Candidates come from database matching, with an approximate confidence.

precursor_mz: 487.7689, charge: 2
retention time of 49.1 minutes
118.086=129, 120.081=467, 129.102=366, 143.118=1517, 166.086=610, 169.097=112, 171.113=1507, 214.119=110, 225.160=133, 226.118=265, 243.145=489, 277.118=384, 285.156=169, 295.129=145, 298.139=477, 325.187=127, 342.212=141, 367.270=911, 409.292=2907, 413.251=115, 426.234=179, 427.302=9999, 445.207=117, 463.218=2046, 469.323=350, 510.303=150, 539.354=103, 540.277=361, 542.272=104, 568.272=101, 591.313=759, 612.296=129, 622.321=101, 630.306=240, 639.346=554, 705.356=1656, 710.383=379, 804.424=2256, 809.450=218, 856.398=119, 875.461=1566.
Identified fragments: 120.081: Imm-F; 143.118: a2; 166.086: y1; 169.097: PA internal; 171.113: b2; 214.119: VN internal; 243.145: NK internal; 277.118: y2-H2O; 285.156: AVN internal; 295.129: y2; 298.139: PAE internal; 342.212: VNK internal; 413.251: AVNK internal; 426.234: KPAE internal; 445.207: y4-H2O; 463.218: y4; 591.313: y5; 705.356: y6; 804.424: y7; 809.450: b8; 875.461: y8
Likeliest peptide: VAVNKPAEF
ID confidence: firm
Elemental formula: C45H71N11O13 | Calculated monoisotopic mass: 973.5233 Da | Precursor error: -0.0 ppm | Backbone bonds with an ion: 7 of 8 | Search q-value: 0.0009 | From protein: Filamin-A (FLNA, P21333) | Protein positions: 687-695 | Taxon: Homo sapiens | Neutral mass: 973.523 Da

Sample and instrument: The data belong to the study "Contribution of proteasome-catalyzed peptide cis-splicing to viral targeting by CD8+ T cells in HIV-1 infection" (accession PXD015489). Species of origin: Homo sapiens. Conditions of this sample: strain: CD4.221 HLA-C*03:03 transfectant; material: B cell line cells; treatment: HIV-1 NL4-3 infection; extract: HLA class I-bound peptides (W6/32 immunoprecipitation). Prep note: protease digestion skipped. Instrument = Orbitrap Fusion Lumos.